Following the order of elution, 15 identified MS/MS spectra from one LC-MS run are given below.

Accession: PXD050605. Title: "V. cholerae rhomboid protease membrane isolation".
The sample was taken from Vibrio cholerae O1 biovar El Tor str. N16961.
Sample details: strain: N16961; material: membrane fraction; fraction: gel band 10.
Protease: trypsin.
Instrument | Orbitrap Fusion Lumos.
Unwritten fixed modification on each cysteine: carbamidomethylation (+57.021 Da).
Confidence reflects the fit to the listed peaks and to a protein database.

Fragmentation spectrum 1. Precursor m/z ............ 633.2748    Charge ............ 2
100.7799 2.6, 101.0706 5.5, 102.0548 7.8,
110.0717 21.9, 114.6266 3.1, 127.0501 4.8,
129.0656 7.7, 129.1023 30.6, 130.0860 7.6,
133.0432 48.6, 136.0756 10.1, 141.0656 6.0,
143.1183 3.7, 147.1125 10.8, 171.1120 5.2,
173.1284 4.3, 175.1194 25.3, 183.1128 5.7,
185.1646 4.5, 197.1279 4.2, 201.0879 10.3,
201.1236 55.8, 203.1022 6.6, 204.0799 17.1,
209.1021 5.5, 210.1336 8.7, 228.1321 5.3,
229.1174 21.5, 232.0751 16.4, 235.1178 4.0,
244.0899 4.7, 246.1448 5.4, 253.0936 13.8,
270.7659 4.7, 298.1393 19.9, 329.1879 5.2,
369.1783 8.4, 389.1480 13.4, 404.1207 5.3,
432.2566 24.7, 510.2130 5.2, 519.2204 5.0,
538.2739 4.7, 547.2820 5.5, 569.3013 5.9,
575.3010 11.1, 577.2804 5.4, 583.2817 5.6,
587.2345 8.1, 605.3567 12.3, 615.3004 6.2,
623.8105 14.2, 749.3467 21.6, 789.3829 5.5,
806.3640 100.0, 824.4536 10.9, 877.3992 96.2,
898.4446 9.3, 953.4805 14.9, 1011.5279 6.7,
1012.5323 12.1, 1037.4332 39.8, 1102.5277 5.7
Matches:
1. DLCAGDSDSAVR - almost certain
Chemical formula: C48H80N16O22S
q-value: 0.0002
Fragment ions: internal AG-CO 101.0706, internal AG 129.0656, imm(C(cam)) 133.0432, internal AV-CO 143.1183, internal AV 171.1120, y1+ 175.1194, a2+ 201.1236, internal CA-CO 204.0799, b2+ 229.1174, internal CA 232.0751, b3+ 389.1480, internal CAGD 404.1207, y4+ 432.2566, y10-H2O++ 510.2130, y10++ 519.2204, y5+ 547.2820, y7+ 749.3467, y8+ 806.3640, y9+ 877.3992, y10+ 1037.4332

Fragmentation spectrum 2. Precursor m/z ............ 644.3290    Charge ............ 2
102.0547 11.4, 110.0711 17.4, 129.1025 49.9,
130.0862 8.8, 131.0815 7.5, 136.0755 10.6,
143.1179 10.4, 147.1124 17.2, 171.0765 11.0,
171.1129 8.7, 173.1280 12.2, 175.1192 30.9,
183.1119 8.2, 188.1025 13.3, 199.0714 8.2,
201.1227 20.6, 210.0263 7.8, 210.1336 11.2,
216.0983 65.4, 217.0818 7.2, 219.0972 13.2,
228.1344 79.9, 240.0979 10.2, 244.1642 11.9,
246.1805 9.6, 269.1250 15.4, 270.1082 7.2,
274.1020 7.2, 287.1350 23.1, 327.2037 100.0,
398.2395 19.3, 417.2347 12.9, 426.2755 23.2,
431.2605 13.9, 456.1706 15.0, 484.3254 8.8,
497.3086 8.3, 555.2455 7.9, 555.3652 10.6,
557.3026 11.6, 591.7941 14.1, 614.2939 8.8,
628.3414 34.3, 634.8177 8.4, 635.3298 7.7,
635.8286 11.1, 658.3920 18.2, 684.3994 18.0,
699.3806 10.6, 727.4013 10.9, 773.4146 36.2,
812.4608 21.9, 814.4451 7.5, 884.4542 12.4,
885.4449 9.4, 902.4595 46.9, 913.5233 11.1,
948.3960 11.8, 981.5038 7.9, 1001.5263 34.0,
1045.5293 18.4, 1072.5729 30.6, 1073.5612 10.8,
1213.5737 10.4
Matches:
1. SADTTQEAPLVR - highly likely
Chemical formula: C53H90N16O21
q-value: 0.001
Fragment ions: imm(E) 102.0547, a2+ 131.0815, y1+ 175.1192, b3+ 274.1020, y4+ 484.3254, y5+ 555.3652, precursor-H2O++ 635.3298, precursor-NH3++ 635.8286, y6+ 684.3994, y7+ 812.4608, y8+ 913.5233

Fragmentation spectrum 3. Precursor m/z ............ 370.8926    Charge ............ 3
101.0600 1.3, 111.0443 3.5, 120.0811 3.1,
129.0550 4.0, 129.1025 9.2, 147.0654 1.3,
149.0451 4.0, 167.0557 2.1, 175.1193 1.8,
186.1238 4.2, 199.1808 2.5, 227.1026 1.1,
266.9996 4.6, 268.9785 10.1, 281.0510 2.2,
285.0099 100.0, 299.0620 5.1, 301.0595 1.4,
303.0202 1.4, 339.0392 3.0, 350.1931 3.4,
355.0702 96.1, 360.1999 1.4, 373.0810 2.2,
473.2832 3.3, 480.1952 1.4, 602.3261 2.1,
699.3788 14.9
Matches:
1. LLGKPELGQR - highly likely
Chemical formula: C49H87N15O14
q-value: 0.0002
Fragment ions: y1+ 175.1193, a2+ 199.1808, y6++ 350.1931, y3+ 360.1999, y4+ 473.2832, y5+ 602.3261, y6+ 699.3788

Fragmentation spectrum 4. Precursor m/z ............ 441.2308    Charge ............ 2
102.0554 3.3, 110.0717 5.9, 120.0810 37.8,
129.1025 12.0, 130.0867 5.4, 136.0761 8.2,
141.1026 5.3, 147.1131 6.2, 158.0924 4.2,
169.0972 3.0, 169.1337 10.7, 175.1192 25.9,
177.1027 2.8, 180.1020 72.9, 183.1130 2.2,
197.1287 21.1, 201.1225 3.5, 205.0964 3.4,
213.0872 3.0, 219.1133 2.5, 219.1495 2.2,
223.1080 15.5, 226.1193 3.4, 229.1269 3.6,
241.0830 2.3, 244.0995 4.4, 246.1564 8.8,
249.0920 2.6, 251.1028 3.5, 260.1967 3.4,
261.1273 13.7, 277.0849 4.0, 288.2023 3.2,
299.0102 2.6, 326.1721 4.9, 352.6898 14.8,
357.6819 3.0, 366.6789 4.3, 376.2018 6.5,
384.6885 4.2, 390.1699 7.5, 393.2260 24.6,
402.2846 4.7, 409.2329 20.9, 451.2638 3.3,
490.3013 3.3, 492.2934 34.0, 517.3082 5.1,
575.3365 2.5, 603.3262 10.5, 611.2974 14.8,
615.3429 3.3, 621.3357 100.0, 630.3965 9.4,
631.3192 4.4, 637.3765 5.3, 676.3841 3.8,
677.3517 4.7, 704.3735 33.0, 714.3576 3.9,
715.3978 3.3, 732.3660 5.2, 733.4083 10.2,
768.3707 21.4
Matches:
1. LM(ox)EVFAR - almost certain
Chemical formula: C39H64N10O11S
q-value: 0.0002
Fragment ions: imm(E) 102.0554, imm(F) 120.0810, y1-NH3+ 158.0924, y1+ 175.1192, b2-CH4SO+ 197.1287, internal FA 219.1133, y2-NH3+ 229.1269, y2+ 246.1564, internal M(ox)E-CO 249.0920, b2+ 261.1273, internal M(ox)E 277.0849, b3-CH4SO+ 326.1721, y6-CH4SO++ 352.6898, y3-NH3+ 376.2018, y6++ 384.6885, b3+ 390.1699, y3+ 393.2260, precursor-CH4SO++ 409.2329, y4+ 492.2934, y5-H2O+ 603.3262, y5+ 621.3357, y6-CH4SO+ 704.3735, y6+ 768.3707

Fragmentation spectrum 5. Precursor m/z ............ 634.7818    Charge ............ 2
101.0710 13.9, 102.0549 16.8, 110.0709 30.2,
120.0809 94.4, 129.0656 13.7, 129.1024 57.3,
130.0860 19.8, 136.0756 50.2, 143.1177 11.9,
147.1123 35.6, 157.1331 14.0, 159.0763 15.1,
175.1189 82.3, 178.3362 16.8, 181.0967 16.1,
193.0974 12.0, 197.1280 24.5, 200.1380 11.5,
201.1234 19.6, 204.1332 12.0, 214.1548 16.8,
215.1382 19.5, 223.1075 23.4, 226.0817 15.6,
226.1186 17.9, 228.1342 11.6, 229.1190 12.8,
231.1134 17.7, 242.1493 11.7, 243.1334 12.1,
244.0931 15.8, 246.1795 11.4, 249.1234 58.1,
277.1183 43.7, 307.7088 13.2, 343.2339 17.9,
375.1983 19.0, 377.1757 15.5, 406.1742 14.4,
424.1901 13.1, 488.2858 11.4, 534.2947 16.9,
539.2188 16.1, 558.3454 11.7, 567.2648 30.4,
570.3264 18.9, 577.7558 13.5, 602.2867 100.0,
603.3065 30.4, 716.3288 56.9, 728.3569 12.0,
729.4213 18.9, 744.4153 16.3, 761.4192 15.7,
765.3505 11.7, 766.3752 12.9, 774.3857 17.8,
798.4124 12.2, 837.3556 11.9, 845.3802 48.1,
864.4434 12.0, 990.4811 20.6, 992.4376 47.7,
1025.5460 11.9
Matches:
1. EFFENPQSDR - almost certain
Chemical formula: C55H77N15O20
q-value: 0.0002
Fragment ions: imm(Q) 101.0710, a1+ 102.0549, imm(F) 120.0809, y1+ 175.1189, a2+ 249.1234, b2+ 277.1183, y3+ 377.1757, b3-H2O+ 406.1742, b3+ 424.1901, y5+ 602.2867, y6+ 716.3288, y7+ 845.3802, y8+ 992.4376

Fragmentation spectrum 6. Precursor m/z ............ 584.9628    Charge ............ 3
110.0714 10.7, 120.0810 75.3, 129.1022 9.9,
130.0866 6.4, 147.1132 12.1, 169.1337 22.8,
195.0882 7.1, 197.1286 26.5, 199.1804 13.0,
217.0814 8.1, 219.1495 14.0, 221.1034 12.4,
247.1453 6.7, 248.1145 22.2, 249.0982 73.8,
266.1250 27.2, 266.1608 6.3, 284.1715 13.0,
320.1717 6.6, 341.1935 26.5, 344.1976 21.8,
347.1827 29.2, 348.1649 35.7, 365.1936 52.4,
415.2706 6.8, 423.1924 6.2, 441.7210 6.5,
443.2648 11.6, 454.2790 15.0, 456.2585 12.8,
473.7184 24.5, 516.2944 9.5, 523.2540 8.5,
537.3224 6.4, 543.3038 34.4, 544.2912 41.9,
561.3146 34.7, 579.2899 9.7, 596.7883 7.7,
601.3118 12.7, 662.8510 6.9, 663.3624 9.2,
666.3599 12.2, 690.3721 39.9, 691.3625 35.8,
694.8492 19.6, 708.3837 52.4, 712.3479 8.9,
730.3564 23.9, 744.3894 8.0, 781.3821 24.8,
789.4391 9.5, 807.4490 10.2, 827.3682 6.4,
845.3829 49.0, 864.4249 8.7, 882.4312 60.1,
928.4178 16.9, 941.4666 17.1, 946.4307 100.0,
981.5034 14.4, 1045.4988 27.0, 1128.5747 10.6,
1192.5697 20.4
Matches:
1. QHVPVFVTDEM(ox)IGHK - almost certain
Chemical formula: C78H121N21O23S
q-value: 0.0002
Fragment ions: imm(H) 110.0714, imm(F) 120.0810, y1-H2O+ 129.1022, y1-NH3+ 130.0866, y1+ 147.1132, internal VP-CO 169.1337, internal GH 195.0882, internal VP 197.1286, internal TD 217.0814, internal VF-CO 219.1495, internal VF 247.1453, b2-H2O+ 248.1145, b2-NH3+ 249.0982, b2+ 266.1250, y2-H2O+ 266.1608, y2+ 284.1715, y3+ 341.1935, internal PVF 344.1976, b3-H2O+ 347.1827, b3-NH3+ 348.1649, b3+ 365.1936, y7++ 423.1924, y8-CH4SO++ 441.7210, internal VPVF 443.2648, y4+ 454.2790, y8++ 473.7184, y9++ 523.2540, b5-H2O+ 543.3038, b5-NH3+ 544.2912, b5+ 561.3146, precursor-NH3+++ 579.2899, y10++ 596.7883, y5+ 601.3118, y12-CH4SO++ 662.8510, y6-CH4SO+ 666.3599, b6-H2O+ 690.3721, b6-NH3+ 691.3625, y12++ 694.8492, b6+ 708.3837, y6-H2O+ 712.3479, y6+ 730.3564, y13++ 744.3894, y7-CH4SO+ 781.3821, b7-H2O+ 789.4391, b7+ 807.4490, y7-H2O+ 827.3682, y7+ 845.3829, y8-CH4SO+ 882.4312, y8-H2O+ 928.4178, y8+ 946.4307, y9-CH4SO+ 981.5034, y9+ 1045.4988, y10-CH4SO+ 1128.5747, y10+ 1192.5697

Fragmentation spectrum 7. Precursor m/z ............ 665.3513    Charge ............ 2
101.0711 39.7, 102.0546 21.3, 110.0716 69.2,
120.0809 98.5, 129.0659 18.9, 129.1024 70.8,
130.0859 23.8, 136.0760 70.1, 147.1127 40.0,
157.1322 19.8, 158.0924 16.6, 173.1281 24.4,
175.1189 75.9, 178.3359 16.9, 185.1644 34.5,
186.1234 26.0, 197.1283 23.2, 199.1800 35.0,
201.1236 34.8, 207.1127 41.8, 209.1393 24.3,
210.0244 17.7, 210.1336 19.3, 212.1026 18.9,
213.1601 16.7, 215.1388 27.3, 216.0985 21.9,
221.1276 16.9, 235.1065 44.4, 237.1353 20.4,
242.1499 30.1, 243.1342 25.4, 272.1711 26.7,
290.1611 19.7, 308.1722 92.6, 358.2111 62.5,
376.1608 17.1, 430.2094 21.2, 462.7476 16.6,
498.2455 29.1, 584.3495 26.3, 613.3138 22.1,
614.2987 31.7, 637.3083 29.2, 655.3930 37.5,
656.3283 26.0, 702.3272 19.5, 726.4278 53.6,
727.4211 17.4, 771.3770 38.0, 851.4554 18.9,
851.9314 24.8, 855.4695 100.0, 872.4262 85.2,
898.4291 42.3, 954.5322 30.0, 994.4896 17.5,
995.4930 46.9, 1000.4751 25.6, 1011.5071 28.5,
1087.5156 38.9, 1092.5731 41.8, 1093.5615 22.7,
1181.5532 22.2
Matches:
1. FGGNVEAAAQLPR - almost certain
Chemical formula: C58H92N18O18
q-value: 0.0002
Fragment ions: imm(Q) 101.0711, imm(E) 102.0546, imm(F) 120.0809, y1-NH3+ 158.0924, y1+ 175.1189, y2+ 272.1711, b4+ 376.1608, y5+ 584.3495, y6+ 655.3930, y7+ 726.4278, y8+ 855.4695, y9+ 954.5322

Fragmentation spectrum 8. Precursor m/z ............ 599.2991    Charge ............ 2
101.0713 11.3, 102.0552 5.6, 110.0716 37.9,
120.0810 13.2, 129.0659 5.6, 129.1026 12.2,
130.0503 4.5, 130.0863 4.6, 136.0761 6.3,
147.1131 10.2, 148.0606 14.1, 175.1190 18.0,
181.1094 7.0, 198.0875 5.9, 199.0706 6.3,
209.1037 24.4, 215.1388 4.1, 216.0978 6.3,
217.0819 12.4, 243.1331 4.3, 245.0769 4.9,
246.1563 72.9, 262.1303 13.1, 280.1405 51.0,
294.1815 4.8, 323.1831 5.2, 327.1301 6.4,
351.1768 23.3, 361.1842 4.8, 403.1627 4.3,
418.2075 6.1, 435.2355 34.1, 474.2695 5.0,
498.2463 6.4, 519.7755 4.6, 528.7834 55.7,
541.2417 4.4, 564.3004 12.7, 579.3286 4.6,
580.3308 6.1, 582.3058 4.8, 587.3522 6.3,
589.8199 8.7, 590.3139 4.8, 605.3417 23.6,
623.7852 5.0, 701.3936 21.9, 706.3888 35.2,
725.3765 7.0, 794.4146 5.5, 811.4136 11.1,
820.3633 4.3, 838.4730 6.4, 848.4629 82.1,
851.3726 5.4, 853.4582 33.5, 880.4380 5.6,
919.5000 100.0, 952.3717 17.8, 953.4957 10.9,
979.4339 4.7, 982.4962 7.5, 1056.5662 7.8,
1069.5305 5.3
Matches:
1. GASEFTGIPYR - almost certain
Chemical formula: C54H80N14O17
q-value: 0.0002
Fragment ions: a2+ 101.0713, imm(E) 102.0552, imm(F) 120.0810, b2+ 129.0659, imm(Y) 136.0761, y1+ 175.1190, b3-H2O+ 198.0875, b3+ 216.0978, b4-H2O+ 327.1301, y3-NH3+ 418.2075, y3+ 435.2355, y5+ 605.3417, y6+ 706.3888, y7+ 853.4582, y8+ 982.4962, y9+ 1069.5305
Probable second peptide in the scan: AAHAFNLLDAR, charge 2, m/z 599.82; its peaks: y2+ 246.1563, b3+ 280.1405, b4+ 351.1768, y3+ 361.1842, y4+ 474.2695, b5+ 498.2463, y5+ 587.3522, y6+ 701.3936, b7+ 725.3765, y7+ 848.4629, y8+ 919.5000, y9+ 1056.5662

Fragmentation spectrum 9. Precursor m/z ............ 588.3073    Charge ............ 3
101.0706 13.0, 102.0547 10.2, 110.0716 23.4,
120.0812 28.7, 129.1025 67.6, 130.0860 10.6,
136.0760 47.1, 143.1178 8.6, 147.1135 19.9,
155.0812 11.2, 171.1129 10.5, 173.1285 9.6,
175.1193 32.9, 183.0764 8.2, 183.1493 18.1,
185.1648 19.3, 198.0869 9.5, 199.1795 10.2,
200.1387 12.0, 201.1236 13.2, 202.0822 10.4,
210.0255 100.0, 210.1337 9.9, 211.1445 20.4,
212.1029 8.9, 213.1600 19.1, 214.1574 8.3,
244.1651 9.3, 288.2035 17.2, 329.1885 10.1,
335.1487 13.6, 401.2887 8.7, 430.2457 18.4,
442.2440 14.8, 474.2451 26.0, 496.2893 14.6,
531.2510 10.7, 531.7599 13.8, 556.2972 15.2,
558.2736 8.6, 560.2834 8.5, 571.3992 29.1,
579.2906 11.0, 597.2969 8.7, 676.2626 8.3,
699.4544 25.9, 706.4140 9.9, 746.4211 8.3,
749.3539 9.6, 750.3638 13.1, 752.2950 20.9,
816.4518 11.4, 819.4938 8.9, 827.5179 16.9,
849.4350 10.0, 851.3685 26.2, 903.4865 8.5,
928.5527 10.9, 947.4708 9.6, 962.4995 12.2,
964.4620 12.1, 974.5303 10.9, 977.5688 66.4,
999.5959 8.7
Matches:
1. QADSQYAATQQGLILR - almost certain
Chemical formula: C75H123N23O26
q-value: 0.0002
Fragment ions: a1+ 101.0706, imm(Y) 136.0760, y1+ 175.1193, b2-NH3+ 183.0764, y2+ 288.2035, y3+ 401.2887, y5+ 571.3992, b6-NH3+ 676.2626, y6+ 699.4544, y7+ 827.5179, y8+ 928.5527, y9+ 999.5959

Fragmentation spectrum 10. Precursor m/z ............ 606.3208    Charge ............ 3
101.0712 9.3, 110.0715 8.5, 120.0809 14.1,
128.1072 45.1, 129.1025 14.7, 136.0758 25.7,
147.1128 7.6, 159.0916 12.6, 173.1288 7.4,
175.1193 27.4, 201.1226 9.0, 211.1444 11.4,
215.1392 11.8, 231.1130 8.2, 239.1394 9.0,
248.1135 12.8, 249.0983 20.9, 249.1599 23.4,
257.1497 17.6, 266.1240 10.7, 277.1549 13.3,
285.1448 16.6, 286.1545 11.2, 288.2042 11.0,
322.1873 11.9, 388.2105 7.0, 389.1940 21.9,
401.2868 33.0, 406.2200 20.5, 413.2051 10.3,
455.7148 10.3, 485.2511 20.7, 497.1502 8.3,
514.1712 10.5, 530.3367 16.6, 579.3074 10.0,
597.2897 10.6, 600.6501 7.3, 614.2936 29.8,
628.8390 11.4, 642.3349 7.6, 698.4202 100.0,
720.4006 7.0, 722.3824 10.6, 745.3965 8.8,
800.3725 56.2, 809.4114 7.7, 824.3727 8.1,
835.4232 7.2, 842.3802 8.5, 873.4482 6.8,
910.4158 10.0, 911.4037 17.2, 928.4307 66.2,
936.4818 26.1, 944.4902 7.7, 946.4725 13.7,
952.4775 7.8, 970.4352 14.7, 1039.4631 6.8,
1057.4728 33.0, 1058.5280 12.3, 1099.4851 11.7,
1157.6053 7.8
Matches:
1. QFVWVVNAQNQAEKR - highly likely
Chemical formula: C81H125N25O23
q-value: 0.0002
Fragment ions: a1+ 101.0712, imm(F) 120.0809, imm(W) 159.0916, y1+ 175.1193, y10++ 579.3074, precursor-NH3+++ 600.6501, y11++ 628.8390, b5-H2O+ 642.3349, y6+ 745.3965, b7+ 873.4482, b8+ 944.4902, y9+ 1058.5280, y10+ 1157.6053

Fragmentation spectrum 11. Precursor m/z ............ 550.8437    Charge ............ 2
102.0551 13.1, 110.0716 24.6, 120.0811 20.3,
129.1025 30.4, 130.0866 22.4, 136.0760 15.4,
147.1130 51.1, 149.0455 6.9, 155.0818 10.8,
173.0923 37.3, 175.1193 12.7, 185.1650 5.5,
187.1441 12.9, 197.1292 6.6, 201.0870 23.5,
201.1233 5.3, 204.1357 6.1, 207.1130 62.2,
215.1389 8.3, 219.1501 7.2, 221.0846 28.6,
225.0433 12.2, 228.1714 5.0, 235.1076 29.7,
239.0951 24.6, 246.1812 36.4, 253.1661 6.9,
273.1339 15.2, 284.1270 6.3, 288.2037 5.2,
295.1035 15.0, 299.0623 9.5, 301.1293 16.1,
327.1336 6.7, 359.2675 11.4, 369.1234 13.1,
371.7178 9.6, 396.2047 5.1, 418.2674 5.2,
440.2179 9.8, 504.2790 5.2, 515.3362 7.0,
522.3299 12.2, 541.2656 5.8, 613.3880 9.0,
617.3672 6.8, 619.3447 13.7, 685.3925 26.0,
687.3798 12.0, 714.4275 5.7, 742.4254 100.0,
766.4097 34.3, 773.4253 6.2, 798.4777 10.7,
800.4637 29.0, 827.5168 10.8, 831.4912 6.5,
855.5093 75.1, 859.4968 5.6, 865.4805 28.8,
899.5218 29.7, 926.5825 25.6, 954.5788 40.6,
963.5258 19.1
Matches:
1. IRFPVEIVK - almost certain
Chemical formula: C53H89N13O12
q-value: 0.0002
Fragment ions: imm(E) 102.0551, imm(F) 120.0811, y1-H2O+ 129.1025, y1-NH3+ 130.0866, y1+ 147.1130, y2-H2O+ 228.1714, y2+ 246.1812, b2-NH3+ 253.1661, y3+ 359.2675, b6++ 371.7178, b5+ 613.3880, a6+ 714.4275, b6+ 742.4254, a7+ 827.5168, y7+ 831.4912, b7+ 855.5093, a8+ 926.5825, b8+ 954.5788
Probable second peptide in the scan: AETLYYIVK, charge 2, m/z 550.31; its peaks: b2+ 201.0870, y4+ 522.3299, y5+ 685.3925, y6+ 798.4777, y7+ 899.5218

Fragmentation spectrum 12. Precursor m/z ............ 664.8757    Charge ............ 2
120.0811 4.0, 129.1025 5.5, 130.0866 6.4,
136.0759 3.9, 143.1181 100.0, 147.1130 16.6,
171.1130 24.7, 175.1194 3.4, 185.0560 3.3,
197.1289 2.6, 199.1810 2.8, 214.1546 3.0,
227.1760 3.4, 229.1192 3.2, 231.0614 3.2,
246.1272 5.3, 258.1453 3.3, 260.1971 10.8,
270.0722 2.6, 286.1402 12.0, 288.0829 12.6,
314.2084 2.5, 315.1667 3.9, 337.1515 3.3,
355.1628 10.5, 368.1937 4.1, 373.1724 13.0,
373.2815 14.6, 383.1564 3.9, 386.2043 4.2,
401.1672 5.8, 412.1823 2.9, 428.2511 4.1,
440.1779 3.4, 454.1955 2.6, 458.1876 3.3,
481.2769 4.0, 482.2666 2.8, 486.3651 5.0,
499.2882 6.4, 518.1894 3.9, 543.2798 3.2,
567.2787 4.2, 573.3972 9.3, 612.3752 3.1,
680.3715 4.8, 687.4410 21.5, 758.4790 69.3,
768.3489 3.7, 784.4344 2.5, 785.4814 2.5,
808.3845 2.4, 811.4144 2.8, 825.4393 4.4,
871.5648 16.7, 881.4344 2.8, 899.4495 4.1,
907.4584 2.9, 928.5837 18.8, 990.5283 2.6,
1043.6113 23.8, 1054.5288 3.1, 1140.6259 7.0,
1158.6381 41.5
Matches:
1. VAASPSSVEQLIK - highly likely
Chemical formula: C58H101N15O20
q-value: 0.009
Fragment ions: y1-H2O+ 129.1025, y1-NH3+ 130.0866, a2+ 143.1181, y1+ 147.1130, b2+ 171.1130, a3+ 214.1546, y2+ 260.1971, y3+ 373.2815, y5-H2O+ 612.3752, y11-H2O+ 1140.6259, y11+ 1158.6381
Probable second peptide in the scan: GIDNGIANSILIK, charge 2, m/z 664.38; its peaks: b3+ 286.1402, y4+ 486.3651, y5+ 573.3972, y6+ 687.4410, y7+ 758.4790, y8+ 871.5648, y9+ 928.5837

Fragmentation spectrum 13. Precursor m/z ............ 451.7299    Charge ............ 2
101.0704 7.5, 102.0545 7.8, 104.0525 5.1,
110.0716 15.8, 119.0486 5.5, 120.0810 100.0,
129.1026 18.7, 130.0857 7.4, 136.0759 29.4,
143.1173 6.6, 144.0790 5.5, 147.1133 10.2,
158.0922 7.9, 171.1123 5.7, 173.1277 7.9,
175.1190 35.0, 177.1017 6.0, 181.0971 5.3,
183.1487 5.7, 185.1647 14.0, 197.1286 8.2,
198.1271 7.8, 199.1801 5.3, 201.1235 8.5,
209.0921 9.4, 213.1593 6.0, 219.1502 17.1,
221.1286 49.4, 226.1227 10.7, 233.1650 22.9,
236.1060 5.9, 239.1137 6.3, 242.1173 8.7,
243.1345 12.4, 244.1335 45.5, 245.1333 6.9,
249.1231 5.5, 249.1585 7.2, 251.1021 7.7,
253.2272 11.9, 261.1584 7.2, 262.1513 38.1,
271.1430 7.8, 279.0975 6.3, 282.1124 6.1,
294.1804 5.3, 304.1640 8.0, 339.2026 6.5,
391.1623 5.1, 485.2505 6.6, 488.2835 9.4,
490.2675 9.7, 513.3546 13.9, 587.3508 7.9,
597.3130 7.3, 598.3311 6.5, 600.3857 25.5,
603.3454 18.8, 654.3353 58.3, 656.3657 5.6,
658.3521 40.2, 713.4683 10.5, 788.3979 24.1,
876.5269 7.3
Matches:
1. TFGFAFGR - highly likely
Chemical formula: C44H59N11O10
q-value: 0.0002
Fragment ions: imm(F) 120.0810, y1-NH3+ 158.0922, y1+ 175.1190, a2+ 221.1286, b2+ 249.1231, y5+ 597.3130, y6+ 654.3353

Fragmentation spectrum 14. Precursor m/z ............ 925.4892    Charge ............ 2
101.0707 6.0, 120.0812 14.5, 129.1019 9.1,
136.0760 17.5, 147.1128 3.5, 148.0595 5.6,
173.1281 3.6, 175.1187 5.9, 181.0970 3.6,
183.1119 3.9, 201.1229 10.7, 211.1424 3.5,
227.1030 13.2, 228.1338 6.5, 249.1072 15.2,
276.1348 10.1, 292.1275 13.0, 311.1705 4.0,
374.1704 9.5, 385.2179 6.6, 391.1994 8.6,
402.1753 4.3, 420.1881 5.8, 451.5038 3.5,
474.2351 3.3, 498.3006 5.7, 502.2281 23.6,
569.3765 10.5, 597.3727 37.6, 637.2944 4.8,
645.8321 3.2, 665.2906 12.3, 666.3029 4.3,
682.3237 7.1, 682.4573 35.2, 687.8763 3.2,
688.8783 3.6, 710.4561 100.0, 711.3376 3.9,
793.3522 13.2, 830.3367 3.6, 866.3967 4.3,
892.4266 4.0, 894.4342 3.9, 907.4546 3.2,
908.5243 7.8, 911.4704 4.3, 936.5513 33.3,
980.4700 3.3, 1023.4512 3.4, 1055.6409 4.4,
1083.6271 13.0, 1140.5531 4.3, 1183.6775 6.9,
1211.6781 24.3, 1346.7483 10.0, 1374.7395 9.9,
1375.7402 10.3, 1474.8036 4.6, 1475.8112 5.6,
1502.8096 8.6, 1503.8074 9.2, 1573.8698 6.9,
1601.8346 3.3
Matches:
1. RVELVIPEFQYQVTE - almost certain
Chemical formula: C85H132N20O26
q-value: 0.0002
Fragment ions: imm(Q) 101.0707, imm(F) 120.0812, imm(Y) 136.0760, y1+ 148.0595, internal VT-CO 173.1281, internal VT-H2O 183.1119, internal VT 201.1229, internal IP 211.1424, internal PE 227.1030, internal QV 228.1338, y2+ 249.1072, internal FQ 276.1348, internal QY 292.1275, internal PEF 374.1704, b3+ 385.2179, internal YQV 391.1994, internal QYQ 420.1881, b4+ 498.3006, internal PEFQ 502.2281, a5+ 569.3765, b5+ 597.3727, internal PEFQY 665.2906, a6+ 682.4573, b11++ 687.8763, b6+ 710.4561, internal PEFQYQ 793.3522, b8+ 936.5513, b9+ 1083.6271, a10+ 1183.6775, b10+ 1211.6781, a11+ 1346.7483, b11+ 1374.7395, b11+ M+1 1375.7402, a12+ 1474.8036, a12+ M+1 1475.8112, b12+ 1502.8096, b12+ M+1 1503.8074

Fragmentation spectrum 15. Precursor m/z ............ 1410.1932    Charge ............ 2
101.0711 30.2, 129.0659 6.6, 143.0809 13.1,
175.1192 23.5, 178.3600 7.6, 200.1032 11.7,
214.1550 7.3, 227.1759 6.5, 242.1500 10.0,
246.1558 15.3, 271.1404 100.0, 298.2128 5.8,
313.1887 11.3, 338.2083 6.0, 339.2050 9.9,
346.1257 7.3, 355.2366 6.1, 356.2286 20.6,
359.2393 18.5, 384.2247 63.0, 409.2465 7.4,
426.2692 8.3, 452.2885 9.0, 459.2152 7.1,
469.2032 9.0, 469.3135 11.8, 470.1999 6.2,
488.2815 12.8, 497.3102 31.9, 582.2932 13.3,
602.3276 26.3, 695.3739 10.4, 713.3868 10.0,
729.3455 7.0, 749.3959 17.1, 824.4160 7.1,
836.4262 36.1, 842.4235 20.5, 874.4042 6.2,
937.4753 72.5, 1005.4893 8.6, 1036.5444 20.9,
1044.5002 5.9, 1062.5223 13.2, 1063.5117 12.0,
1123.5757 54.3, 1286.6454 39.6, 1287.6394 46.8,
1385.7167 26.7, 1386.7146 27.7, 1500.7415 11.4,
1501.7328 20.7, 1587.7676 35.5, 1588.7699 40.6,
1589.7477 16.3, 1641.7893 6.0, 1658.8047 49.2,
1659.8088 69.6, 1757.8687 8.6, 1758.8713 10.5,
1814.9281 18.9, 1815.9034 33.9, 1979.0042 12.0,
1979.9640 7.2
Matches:
1. AAQILSEEYGVASDVYSVTSFNELAR - almost certain
Chemical formula: C124H191N31O44
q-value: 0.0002
Fragment ions: imm(Q) 101.0711, b2+ 143.0809, y1+ 175.1192, internal AQ 200.1032, internal QI-CO 214.1550, internal IL 227.1759, internal QI 242.1500, y2+ 246.1558, b3+ 271.1404, internal AQI 313.1887, internal SEE 346.1257, internal QIL 355.2366, a4+ 356.2286, y3+ 359.2393, b4+ 384.2247, internal AQIL 426.2692, a5+ 469.3135, y4+ 488.2815, b5+ 497.3102, y5+ 602.3276, b7-H2O+ 695.3739, b7+ 713.3868, y6+ 749.3959, b8-H2O+ 824.4160, y7+ 836.4262, b8+ 842.4235, y8+ 937.4753, b9+ 1005.4893, y9+ 1036.5444, b10-H2O+ 1044.5002, b10+ 1062.5223, y10+ 1123.5757, y11+ 1286.6454, y11+ M+1 1287.6394, y12+ 1385.7167, y12+ M+1 1386.7146, y13+ 1500.7415, y13+ M+1 1501.7328, y14+ 1587.7676, y14+ M+1 1588.7699, y15-NH3+ 1641.7893, y15+ 1658.8047, y15+ M+1 1659.8088, y16+ 1757.8687, y16+ M+1 1758.8713